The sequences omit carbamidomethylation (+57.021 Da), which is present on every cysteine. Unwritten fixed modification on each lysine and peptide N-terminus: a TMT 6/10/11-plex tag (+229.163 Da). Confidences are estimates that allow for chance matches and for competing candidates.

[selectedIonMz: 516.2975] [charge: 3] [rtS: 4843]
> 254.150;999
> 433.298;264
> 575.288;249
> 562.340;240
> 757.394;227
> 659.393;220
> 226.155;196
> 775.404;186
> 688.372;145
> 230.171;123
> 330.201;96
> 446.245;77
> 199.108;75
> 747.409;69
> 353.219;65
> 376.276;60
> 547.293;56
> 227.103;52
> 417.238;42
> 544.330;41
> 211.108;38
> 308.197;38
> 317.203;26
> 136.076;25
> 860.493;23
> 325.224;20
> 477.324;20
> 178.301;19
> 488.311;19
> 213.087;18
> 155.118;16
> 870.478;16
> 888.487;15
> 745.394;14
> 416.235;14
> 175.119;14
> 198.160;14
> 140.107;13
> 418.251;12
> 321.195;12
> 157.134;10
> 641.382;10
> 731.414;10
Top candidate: SEELSLPEGK
Assignment confidence: very high, 99%
Mods: only the fixed ones | Monoisotopic mass: 1545.8656 Da | Precursor mass error: +3.3 ppm | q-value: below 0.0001 | Precursor neutral mass: 1545.871 Da | Order taken from the database: none
Annotated peaks:
376.276  y1
433.298  y2
562.340  y3
659.393  y4
330.201  y4^2
317.203  b1
446.245  b2
575.288  b3
688.372  b4
775.404  b5
888.487  b6
544.330  y3-18
641.382  y4-18
321.195  y4-18^2
757.394  b5-18
870.478  b6-18
418.251  a2
547.293  a3
747.409  a5
860.493  a6
199.108  int PE-28
227.103  int PE
230.171  whole tag

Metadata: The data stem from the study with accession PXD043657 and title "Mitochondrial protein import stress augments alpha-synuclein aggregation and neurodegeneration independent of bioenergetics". The sample derives from Mus musculus. Sample conditions: material: spinal cord, Triton X-100 insoluble fraction; extract: 0.5% Triton X-100 insoluble fraction. The peptides come from proteins digested with trypsin. MS used: Orbitrap Fusion Lumos.